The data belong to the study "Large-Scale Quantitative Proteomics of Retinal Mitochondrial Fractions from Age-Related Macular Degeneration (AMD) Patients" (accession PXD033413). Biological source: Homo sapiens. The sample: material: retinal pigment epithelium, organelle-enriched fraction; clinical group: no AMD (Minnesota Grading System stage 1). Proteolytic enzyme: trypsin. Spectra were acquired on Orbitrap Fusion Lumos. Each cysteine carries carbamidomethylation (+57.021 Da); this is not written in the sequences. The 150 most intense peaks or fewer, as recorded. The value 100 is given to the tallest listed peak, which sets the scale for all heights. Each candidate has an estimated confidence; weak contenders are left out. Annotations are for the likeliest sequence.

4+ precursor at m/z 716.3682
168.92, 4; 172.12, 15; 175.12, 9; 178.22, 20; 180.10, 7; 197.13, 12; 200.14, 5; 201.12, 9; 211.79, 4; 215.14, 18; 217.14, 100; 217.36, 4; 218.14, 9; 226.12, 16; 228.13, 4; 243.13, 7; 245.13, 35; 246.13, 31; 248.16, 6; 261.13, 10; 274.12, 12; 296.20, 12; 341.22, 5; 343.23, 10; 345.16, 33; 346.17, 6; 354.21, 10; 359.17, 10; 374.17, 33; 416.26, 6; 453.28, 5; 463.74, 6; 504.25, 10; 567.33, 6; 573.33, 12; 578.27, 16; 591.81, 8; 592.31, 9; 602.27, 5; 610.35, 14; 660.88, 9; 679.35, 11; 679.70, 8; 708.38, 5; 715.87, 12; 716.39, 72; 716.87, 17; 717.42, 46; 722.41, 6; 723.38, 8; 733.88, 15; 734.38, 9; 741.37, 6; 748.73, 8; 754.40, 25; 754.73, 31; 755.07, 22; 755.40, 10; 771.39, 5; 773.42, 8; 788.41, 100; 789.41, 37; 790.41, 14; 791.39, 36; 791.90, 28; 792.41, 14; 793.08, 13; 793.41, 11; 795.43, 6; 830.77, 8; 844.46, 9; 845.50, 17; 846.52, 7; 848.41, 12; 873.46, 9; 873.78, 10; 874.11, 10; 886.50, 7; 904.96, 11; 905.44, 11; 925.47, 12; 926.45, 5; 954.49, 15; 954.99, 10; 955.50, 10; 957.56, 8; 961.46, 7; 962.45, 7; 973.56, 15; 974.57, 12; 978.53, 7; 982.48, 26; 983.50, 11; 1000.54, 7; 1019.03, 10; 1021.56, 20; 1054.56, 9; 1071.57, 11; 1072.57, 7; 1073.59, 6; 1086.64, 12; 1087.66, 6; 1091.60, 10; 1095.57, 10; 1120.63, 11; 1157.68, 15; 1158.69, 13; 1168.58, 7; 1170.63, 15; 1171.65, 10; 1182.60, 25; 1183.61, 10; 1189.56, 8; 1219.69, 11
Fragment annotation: 175.12 is y(1) +R, 261.13 is y(5)²⁺, 578.27 is y(6) +G, 788.41 is y(8) +PI, 925.47 is y(9) +H, 982.48 is y(10) +G, 1095.57 is y(11) +L, 1182.60 is y(12) +S, 591.81 is y(12)²⁺, 733.88 is y(16)²⁺, 904.96 is y(19)²⁺ +NIN[Deamidated], 954.49 is y(20)²⁺ +V, 679.35 is y(21)³⁺ +K, 754.40 is y(23)³⁺ +PQ, 873.46 is y(26)³⁺ +EID, 245.13 is b(2) +ML, 374.17 is b(3) +E, 602.27 is b(5) +ID, 955.50 is b(8) +PQK, 1054.56 is b(9) +V, 1168.58 is b(10) +N, 791.39 is b(15)²⁺, 771.39 is y(8)-NH3, 217.14 is a(2), 200.14 is int(NI-CO), 201.12 is int(SL), 215.14 is int(LE-CO), 226.12 is int(PQ), 228.13 is int(NI), 243.13 is int(LE), 354.21 is int(PQK), 453.28 is int(PQKV), 218.14 is a(2)+i, 734.38 is y(16)²⁺+i, 754.73 is y(23)³⁺+i, 755.07 is y(23)³⁺+2i, 755.40 is y(23)³⁺+3i, 789.41 is y(8)+i, 790.41 is y(8)+2i, 791.90 is b(15)²⁺+i, 954.99 is y(20)²⁺+i, 1183.61 is y(12)+i
Best hit: MLEIDPQKVNIN[Deamidated]GGAVSLGHPIGMSGAR
Estimated probability: 0.95
Elemental formula: C122H204N36O39S2
Bonds covered: 17 of 27
Protein match: Acetyl-CoA acetyltransferase, mitochondrial (ACAT1, P24752)
Protein positions: 366-393
Precursor neutral mass: 2861.444 Da